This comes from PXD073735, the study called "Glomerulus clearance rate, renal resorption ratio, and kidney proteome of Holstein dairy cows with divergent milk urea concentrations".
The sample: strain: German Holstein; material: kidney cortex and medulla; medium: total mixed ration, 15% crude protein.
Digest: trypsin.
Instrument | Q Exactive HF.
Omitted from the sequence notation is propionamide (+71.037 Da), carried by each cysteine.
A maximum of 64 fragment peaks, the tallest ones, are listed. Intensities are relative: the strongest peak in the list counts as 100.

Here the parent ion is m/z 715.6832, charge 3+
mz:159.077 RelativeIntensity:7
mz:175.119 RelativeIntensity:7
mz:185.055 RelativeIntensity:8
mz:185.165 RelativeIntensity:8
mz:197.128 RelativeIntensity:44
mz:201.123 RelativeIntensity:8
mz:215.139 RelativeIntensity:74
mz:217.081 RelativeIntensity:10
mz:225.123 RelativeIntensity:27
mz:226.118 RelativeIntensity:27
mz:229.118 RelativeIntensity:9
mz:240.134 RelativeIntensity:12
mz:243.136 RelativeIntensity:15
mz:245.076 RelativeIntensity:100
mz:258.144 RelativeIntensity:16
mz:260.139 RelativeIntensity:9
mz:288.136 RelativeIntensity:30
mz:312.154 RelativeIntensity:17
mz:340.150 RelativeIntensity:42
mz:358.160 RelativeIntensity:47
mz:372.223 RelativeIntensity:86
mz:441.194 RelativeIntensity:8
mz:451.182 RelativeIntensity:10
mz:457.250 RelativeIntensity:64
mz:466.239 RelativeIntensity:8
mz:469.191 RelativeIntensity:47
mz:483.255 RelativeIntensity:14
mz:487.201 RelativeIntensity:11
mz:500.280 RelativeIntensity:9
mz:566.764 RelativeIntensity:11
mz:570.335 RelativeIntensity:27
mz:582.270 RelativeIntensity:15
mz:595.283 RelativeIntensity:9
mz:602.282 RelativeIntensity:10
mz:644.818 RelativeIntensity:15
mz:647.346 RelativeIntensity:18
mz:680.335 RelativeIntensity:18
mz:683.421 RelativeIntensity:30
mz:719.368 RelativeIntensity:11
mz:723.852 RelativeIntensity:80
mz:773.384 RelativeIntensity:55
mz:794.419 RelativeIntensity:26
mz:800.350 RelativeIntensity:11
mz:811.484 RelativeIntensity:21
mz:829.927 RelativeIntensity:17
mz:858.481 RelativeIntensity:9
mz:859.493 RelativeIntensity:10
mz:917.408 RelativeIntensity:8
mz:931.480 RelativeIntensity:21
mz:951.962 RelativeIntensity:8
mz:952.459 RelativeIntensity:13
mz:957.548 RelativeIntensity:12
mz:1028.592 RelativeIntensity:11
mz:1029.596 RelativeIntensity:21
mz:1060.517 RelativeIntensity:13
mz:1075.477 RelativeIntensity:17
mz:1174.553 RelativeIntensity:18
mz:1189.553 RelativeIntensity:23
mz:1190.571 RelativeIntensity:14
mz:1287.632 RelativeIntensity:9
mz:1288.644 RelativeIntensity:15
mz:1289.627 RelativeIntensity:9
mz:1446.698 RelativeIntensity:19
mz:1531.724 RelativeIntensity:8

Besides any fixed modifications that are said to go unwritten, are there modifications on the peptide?
Nope.

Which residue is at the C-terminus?
Lysine (K).

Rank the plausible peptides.
ELDELVSAVEEHFFQPQK, strong, 90%

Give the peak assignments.
159.077 -> int(SA), 201.123 -> int(LD-CO), 215.139 -> a2+, 217.081 -> int(DE-CO), 225.123 -> b2-H2O+, 226.118 -> int(QP), 229.118 -> int(LD), 243.136 -> b2+, 245.076 -> int(DE), 258.144 -> y2-NH3+, 340.150 -> b3-H2O+, 358.160 -> b3+, 372.223 -> y3+, 466.239 -> y7++, 469.191 -> b4-H2O+, 483.255 -> y4-NH3+, 487.201 -> b4+, 500.280 -> y4+, 582.270 -> b5-H2O+, 595.283 -> y9++, 644.818 -> y10++, 647.346 -> y5+, 680.335 -> y11++, 723.852 -> y12++, 773.384 -> y13++, 794.419 -> y6+, 829.927 -> y14++, 931.480 -> y7+, 951.962 -> y16++, 952.459 -> y16++ 13C, 1060.517 -> y8+, 1189.553 -> y9+, 1446.698 -> y12+